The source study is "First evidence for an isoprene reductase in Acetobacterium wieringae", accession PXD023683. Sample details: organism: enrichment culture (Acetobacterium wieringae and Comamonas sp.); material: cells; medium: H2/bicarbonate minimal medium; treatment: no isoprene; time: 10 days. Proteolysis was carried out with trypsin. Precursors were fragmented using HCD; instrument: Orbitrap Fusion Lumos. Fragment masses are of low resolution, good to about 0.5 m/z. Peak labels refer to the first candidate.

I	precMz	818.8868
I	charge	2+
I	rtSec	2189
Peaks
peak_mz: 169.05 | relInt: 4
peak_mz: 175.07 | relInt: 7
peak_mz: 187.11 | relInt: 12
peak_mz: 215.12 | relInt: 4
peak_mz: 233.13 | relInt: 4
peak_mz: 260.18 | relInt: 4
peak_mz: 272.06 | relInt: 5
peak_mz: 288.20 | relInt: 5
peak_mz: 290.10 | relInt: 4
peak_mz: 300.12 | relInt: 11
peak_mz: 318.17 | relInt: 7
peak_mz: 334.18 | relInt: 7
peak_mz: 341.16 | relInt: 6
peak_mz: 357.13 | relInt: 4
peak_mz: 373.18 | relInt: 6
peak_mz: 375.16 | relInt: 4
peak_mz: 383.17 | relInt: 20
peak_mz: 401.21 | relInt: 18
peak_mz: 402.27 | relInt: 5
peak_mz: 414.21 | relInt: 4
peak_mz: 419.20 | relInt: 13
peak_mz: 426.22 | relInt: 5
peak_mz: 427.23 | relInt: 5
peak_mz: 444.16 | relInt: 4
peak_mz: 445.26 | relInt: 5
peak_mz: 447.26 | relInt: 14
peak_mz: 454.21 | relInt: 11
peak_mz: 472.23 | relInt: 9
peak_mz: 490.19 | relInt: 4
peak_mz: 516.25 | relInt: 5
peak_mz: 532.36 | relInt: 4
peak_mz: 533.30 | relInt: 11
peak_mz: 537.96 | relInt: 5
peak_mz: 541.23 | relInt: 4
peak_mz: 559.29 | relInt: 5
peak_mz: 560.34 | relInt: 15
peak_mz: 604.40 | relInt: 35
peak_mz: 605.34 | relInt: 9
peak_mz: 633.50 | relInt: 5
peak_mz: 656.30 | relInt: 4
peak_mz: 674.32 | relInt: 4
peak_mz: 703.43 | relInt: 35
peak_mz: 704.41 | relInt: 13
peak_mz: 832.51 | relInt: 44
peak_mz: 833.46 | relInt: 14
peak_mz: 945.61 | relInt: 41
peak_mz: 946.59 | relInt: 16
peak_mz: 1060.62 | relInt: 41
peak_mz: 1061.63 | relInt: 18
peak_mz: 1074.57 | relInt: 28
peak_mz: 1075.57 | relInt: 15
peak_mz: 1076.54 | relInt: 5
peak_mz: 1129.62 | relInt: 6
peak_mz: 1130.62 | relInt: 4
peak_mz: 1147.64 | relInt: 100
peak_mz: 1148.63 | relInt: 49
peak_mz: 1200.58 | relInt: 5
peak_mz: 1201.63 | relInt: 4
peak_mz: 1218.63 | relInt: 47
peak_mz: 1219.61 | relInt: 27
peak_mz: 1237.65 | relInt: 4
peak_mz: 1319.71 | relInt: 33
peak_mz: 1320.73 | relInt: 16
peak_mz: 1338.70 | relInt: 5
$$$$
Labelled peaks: 169.05 -> b2-H2O, 175.07 -> y1, 187.11 -> b2, 288.20 -> y2, 290.10 -> a3, 300.12 -> b3-H2O, 318.17 -> b3, 401.21 -> b4-H2O, 419.20 -> b4 or y3, 472.23 -> b5-H2O, 490.19 -> b5, 516.25 -> y4-NH3, 533.30 -> y4, 559.29 -> b6-H2O, 604.40 -> y5, 605.34 -> y5+i, 674.32 -> b7-H2O, 703.43 -> y6, 704.41 -> y6+i, 832.51 -> y7, 833.46 -> y7+i, 945.61 -> y8, 946.59 -> y8+i, 1060.62 -> y9, 1061.63 -> y9+i, 1129.62 -> y10-H2O, 1147.64 -> y10, 1148.63 -> y10+i, 1218.63 -> y11, 1219.61 -> y11+i, 1319.71 -> y12, 1320.73 -> y12+i
ID: EGMTASDLEVANMIR (prob. 0.99)
Modifications: none; Monoisotopic mass: 1635.7596 Da; Precursor error: -0.4 ppm; Bond coverage: 12 of 14; Neutral mass: 1635.759 Da; Order not fixed by the main ion series: E1-G2, N12-M13